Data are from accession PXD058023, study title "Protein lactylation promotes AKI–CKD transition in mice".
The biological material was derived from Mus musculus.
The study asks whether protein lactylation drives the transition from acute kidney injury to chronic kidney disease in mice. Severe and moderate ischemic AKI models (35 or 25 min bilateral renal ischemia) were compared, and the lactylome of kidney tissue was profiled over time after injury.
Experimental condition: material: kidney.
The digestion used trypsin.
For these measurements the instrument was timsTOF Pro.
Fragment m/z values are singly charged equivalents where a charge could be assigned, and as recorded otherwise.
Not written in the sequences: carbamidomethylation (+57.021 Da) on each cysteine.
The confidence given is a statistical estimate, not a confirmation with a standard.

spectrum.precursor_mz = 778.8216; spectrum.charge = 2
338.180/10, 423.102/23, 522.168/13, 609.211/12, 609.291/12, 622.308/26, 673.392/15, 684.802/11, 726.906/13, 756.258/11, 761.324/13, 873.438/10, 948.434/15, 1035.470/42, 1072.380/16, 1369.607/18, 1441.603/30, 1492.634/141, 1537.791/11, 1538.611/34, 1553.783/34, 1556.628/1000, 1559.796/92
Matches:
1) DCM(ox)VSYYHFYR 0.90
Mods: oxidation on M3 | Monoisotopic mass: 1555.6224 Da | Precursor mass error: +4.0 ppm | Protein match: Sulfotransferase 1C2 (Sult1c2, Q9D939) | Residues: 135-145 | Neutral mass: 1555.629 Da
Peak identities: y2 (338.180) | b3 (423.102) | b4 (522.168) | b5 (609.211) | y4 (622.308) | y6 (948.434) | y7 (1035.470) | b8 (1072.380) | y10 (1441.603) | prec (1556.628)